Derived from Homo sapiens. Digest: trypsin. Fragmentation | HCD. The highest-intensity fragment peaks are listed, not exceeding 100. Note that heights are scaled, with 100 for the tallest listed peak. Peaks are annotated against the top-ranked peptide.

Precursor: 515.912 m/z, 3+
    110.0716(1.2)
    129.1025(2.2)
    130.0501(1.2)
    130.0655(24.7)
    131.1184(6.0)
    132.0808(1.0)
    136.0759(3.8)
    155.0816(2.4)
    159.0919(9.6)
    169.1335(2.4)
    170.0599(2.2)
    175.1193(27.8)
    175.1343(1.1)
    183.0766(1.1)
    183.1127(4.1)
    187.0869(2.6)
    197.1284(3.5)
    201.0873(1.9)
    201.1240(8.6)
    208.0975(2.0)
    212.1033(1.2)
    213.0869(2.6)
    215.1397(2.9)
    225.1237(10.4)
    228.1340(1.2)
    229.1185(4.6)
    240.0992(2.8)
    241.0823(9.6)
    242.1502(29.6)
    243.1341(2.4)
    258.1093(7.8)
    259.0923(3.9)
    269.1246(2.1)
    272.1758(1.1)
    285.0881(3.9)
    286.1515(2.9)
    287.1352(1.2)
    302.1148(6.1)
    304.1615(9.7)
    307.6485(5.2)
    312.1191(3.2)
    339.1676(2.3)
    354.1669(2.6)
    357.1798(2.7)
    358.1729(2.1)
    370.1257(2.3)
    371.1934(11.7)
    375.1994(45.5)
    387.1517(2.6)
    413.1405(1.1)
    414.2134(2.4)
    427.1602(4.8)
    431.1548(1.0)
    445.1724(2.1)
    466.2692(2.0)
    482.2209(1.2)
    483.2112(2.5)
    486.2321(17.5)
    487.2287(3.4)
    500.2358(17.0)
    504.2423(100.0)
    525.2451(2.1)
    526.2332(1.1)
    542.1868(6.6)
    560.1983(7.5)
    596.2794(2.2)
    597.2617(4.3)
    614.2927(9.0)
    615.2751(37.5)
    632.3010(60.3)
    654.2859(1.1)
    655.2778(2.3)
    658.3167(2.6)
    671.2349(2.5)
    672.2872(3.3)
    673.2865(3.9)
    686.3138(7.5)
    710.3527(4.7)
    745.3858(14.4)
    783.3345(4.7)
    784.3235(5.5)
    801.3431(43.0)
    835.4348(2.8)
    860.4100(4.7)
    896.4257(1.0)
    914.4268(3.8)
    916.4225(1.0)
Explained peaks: y1 (175.1193) | y2 (304.1615) | y3 (375.1994) | y4 (504.2423) | y5 (632.3010) | y6 (745.3858) | y7 (860.4100) | b2 (242.1502) | b3 (371.1934) | b4 (500.2358) | b5 (686.3138) | b6 (801.3431) | b7 (914.4268) | y2-H2O (286.1515) | y2-NH3 (287.1352) | y3-NH3 (358.1729) | y4-H2O (486.2321) | y5-H2O (614.2927) | y5-NH3 (615.2751) | y5-H2O++ (307.6485) | b2-NH3 (225.1237) | b3-NH3 (354.1669) | b4-H2O (482.2209) | b4-NH3 (483.2112) | b6-H2O (783.3345) | b6-NH3 (784.3235) | a5 (658.3167) | internal EA-H2O (183.0766) | internal EA (201.0873) | internal N[Deamidated]L-CO (201.1240) | internal N[Deamidated]L (229.1185) | internal QE-H2O (240.0992) | internal EE-H2O (241.0823) | internal QE (258.1093) | internal EE (259.0923) | internal WN[Deamidated] (302.1148) | internal N[Deamidated]LQ (357.1798) | internal QEE (387.1517) | internal EEW-H2O (427.1602) | internal EWN[Deamidated] (431.1548) | internal EEW (445.1724) | internal EEWN[Deamidated] (560.1983) | immonium W (159.0919)
Putative peptide: LQEEWN[Deamidated]LQEAER (0.99)
Elemental formula: C66H100N18O25
Protein's organism: Homo sapiens
Observed mass: 1544.714 Da